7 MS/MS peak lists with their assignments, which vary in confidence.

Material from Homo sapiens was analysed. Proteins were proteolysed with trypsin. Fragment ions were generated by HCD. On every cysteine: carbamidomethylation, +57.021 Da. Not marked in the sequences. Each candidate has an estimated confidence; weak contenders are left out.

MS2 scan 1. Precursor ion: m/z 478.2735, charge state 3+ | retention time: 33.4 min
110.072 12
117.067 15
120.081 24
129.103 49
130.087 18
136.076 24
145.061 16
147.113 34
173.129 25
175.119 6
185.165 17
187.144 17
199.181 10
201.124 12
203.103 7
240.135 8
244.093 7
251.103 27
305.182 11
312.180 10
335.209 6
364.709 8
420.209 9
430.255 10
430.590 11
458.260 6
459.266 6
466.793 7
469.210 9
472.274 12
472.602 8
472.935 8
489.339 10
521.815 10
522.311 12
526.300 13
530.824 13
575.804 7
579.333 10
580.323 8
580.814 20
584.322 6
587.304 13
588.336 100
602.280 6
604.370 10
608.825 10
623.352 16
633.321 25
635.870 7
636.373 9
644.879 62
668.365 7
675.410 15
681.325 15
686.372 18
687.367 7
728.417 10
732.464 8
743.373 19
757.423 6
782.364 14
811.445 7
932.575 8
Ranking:
  GSLDQSLKDTLKK (99%)
Cleavages seen: 9 of 12 | Measured neutral mass: 1431.799 Da
Matched peaks: y10²⁺ (588.336), y11²⁺ (644.879), y1-H2O (129.103), y1 (147.113), int SL-CO (173.129), y1-NH3 (130.087), b2 (145.061), a2 (117.067), y9²⁺ (530.824), int SL (201.124), y9-NH3²⁺ (522.311), parent-H2O³⁺ (472.274), y11³⁺ iso1 (430.590), y4 (489.339), y5 (604.370), y10-H2O²⁺ (579.333), y9-H2O²⁺ (521.815), y11³⁺ (430.255), y11-H2O²⁺ iso1 (636.373), y6 (732.464), b3-H2O (240.135), parent-NH3³⁺ iso1 (472.935), y8 (932.575), parent-NH3³⁺ (472.602), y8²⁺ (466.793), y11-H2O²⁺ (635.870), int DQ (244.093), y12³⁺ (459.266), int LKDT (458.260)

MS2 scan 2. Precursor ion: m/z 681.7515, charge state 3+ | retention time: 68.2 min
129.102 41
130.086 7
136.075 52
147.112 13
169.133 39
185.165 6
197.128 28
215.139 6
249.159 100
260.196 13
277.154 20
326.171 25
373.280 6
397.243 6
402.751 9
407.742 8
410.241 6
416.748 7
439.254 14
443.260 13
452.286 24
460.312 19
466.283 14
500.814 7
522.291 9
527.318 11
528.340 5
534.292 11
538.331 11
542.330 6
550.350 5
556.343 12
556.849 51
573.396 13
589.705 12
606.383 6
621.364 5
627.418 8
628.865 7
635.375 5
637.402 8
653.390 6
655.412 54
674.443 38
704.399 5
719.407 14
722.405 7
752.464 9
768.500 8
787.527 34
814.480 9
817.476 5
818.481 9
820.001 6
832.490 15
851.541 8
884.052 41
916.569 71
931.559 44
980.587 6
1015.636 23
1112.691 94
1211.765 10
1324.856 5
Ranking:
  YIKEGKIVPVEITISLLK (99%)
Cleavages seen: 15 of 17 | Measured neutral mass: 2042.233 Da
Matched peaks: a2 (249.159), y10 (1112.691), y8 (916.569), immonium Y (136.075), y10²⁺ (556.849), b8 (931.559), y16²⁺ (884.052), y1-H2O (129.102), int VP-CO (169.133), y6 (674.443), y7 (787.527), int VP (197.128), int PVE (326.171), y9 (1015.636), b2 (277.154), y4 (460.312), b7 (832.490), int PVEI (439.254), b8²⁺ (466.283), b6 (719.407), y1 (147.112), int KEGK (443.260), y2 (260.196), y5 (573.396), y16³⁺ (589.705), b4 (534.292), y11 (1211.765), b7-H2O (814.480), b7-H2O²⁺ (407.742), y1-NH3 (130.086), b7²⁺ (416.748), b11²⁺ (628.865), y3 (373.280), y11²⁺ (606.383), int PVEITI (653.390), y15²⁺ (820.001), int IT (215.139)

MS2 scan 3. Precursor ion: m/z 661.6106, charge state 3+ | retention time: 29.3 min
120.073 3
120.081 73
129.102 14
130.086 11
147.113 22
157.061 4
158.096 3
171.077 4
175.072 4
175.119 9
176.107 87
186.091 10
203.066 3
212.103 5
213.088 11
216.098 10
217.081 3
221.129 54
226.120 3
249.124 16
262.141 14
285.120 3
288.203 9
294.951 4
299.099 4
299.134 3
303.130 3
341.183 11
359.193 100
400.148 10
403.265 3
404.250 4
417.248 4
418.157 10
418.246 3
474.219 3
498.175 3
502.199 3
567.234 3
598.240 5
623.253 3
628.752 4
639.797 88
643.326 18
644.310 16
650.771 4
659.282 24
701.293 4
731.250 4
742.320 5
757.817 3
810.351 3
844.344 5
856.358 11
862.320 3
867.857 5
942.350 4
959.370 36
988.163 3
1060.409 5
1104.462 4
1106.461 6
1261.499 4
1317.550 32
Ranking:
  FTN(deam)SNTPNSYNHMDPDK (80%)
  FTNSN(deam)TPNSYNHMDPDK (20%)
Measured neutral mass: 1981.810 Da
Matched peaks (top candidate): y3 (359.193), immonium F (120.081), a2 (221.129), y11 (1317.550), y11²⁺ (659.282), y1 (147.113), b2 (249.124), y1-H2O (129.102), y2 (262.141), y1-NH3 (130.086), y7 (856.358), y3-H2O (341.183), int DP (213.088), int NT (216.098), int TN(deam)SN (418.157), y9 (1106.461), int PN (212.103), y15²⁺ (867.857), y6 (742.320), y11-NH3²⁺ (650.771), int N(deam)S-CO (175.072), y12-NH3²⁺ (701.293), y5²⁺ (303.130), int NHMD (498.175), y14²⁺ (810.351), int PNS (299.134), y13-H2O²⁺ (757.817), y4 (474.219), int TN(deam) (217.081), int N(deam)S (203.066)

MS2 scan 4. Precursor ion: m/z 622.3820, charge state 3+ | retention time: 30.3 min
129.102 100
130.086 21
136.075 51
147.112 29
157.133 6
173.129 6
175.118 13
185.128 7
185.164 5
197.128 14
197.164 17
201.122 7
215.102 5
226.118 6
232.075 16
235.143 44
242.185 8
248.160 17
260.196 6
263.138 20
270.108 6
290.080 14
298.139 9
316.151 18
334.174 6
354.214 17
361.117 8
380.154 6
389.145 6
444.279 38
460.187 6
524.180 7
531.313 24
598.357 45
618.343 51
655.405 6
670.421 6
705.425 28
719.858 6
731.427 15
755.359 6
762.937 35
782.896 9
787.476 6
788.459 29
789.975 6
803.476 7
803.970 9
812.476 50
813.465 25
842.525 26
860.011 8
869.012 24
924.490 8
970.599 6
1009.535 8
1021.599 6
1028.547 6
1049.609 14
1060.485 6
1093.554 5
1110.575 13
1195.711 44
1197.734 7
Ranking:
  KLVDTLPQKPRESIIK (99%)
Cleavages seen: 8 of 15 | Measured neutral mass: 1864.124 Da
Matched peaks: y1-H2O (129.102), y14²⁺ (812.476), y10²⁺ (598.357), y10 (1195.711), y13²⁺ (762.937), y1 (147.112), y12²⁺ (705.425), y15²⁺ (869.012), y1-NH3 (130.086), int VDT (316.151), int PQK (354.214), y14-NH3²⁺ (803.970), int VDT-H2O (298.139), b2 (242.185), b15²⁺ (860.011), b14²⁺ (803.476), y8 (970.599), y2 (260.196)

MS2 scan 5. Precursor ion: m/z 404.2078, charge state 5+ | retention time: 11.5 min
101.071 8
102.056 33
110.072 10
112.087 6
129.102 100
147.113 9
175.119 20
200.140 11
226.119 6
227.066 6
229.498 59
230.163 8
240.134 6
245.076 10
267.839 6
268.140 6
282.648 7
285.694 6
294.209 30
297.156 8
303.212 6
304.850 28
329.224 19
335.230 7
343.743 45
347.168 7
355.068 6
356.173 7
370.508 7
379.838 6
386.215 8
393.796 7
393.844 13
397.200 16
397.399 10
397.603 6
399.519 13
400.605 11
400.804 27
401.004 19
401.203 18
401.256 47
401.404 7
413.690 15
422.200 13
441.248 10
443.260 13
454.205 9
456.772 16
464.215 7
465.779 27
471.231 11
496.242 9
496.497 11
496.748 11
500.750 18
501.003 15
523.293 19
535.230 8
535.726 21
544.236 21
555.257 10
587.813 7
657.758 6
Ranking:
  QRGEKEDEDEDVKKRR (99%)
Cleavages seen: 9 of 15 | Measured neutral mass: 2016.003 Da
Matched peaks: y5³⁺ (229.498), y6²⁺ (401.256), y5²⁺ (343.743), immonium E (102.056), y4²⁺ (294.209), y7²⁺ (465.779), parent-NH3⁵⁺ (400.804), b9²⁺ (544.236), b9-NH3²⁺ (535.726), y1 (175.119), parent-NH3⁵⁺ iso1 (401.004), y8²⁺ (523.293), parent-NH3⁵⁺ iso2 (401.203), y7-H2O²⁺ (456.772), b7-NH3²⁺ (413.690), b7²⁺ (422.200), b4 (471.231), parent-H2O⁵⁺ (400.605), int ED (245.076), b4-NH3 (454.205), b9-H2O²⁺ (535.230), a1 (101.071), y3²⁺ (230.163), y9²⁺ (587.813), y5-NH3²⁺ (335.230), parent-NH3⁵⁺ iso3 (401.404), b6-NH3²⁺ (356.173), immonium R-NH3 (112.087), b2-NH3 (268.140), b11-NH3²⁺ (657.758), y4-NH3²⁺ (285.694), y6³⁺ (267.839), int ED-H2O (227.066)

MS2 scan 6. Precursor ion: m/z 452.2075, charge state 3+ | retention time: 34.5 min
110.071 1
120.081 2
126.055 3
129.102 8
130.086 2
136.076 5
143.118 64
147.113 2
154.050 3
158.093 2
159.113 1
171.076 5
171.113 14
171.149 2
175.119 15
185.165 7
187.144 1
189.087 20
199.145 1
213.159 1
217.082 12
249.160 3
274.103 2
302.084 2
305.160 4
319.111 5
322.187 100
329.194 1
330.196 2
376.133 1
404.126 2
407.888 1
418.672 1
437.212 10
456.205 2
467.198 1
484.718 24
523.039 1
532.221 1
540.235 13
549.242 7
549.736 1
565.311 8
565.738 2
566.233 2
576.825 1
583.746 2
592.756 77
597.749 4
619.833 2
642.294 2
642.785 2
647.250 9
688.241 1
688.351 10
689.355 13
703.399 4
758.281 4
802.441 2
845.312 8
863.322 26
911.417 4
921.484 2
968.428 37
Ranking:
  GISQEQM(ox)NEFR (90%)
Cleavages seen: 4 of 10 | Measured neutral mass: 1353.601 Da
Matched peaks: y2 (322.187), y9²⁺ (592.756), a2 (143.118), y1 (175.119), b2 (171.113), y8-H2O²⁺ (540.235), y8²⁺ (549.242), y2-NH3 (305.160), immonium F (120.081), y9-H2O²⁺ (583.746), y1-NH3 (158.093)

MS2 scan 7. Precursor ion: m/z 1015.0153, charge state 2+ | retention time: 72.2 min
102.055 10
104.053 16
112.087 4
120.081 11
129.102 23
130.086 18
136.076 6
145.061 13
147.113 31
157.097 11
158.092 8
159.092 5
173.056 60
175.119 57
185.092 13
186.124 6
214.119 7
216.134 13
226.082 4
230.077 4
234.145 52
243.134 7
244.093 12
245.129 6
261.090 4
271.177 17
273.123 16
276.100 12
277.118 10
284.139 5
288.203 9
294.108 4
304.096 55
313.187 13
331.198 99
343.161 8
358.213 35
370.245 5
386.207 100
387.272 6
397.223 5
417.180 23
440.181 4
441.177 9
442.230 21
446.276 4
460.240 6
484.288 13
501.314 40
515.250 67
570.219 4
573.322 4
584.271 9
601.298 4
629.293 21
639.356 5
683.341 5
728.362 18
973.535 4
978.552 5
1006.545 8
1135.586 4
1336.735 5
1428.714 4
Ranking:
  (carb)-EMLFEGGPRPWILEPSK (99%)
Cleavages seen: 9 of 16 | Measured neutral mass: 2028.016 Da
Matched peaks: y3 (331.198), b1 (173.056), b2 (304.096), y2 (234.145), y1 (147.113), b3 (417.180), y1-H2O (129.102), y4-H2O (442.230), y1-NH3 (130.086), immonium M (104.053), int PS (185.092), a1 (145.061), y2-H2O (216.134), y3-H2O (313.187), int EGG (244.093), a2 (276.100), immonium F (120.081), int PS-CO (157.097), int FE (277.118), immonium E (102.055), int LE (243.134), y4 (460.240), y12 (1336.735), int PWI (397.223), immonium W (159.092), int PW (284.139), int EGG-H2O (226.082), y5 (573.322), immonium R-NH3 (112.087)